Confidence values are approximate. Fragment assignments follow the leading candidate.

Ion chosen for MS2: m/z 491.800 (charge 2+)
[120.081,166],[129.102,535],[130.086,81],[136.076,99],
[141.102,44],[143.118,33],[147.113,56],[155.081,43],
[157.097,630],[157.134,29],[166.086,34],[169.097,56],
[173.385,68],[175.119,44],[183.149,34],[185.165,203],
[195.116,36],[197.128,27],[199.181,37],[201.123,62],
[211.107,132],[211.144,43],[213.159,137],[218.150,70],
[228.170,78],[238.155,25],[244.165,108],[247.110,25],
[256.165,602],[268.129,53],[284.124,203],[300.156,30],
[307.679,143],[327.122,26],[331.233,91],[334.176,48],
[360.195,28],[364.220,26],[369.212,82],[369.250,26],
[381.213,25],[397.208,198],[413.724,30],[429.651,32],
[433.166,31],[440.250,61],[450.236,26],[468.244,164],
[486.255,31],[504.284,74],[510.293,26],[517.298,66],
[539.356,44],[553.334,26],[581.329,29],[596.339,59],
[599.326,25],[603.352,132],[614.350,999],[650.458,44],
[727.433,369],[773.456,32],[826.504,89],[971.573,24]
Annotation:
y1: 147.11
y2: 218.15
y3: 331.23
y5: 517.30
y6: 614.35
y6++: 307.68
y7: 727.43
y7++: 364.22
y8: 826.50
b1: 157.10
b2: 256.17
b3: 369.25
y1-NH3: 130.09
y2-NH3: 201.12
y6-H2O: 596.34
b2-H2O: 238.16
a1: 129.10
a2: 228.17
int. PG: 155.08
int. LP-CO: 183.15
int. VL-CO: 185.17
int. LP: 211.14
int. VL: 213.16
int. PGE: 284.12
int. GEL: 300.16
int. LPGE: 397.21
int. PGELA: 468.24
Likeliest peptide: [Carbamyl]-LVLPGELAK
How sure: fairly high, 85%
PTMs: carbamylation on the N-terminus
Molecular formula: C45H79N11O13
Explained intensity: 73%
Stretches of unproven order: G5-E6

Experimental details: Sample conditions: organism: human gut microbiota; material: fecal microbes (stool). The peptides result from digestion with trypsin. MS/MS on Orbitrap Fusion, fragmentation by HCD.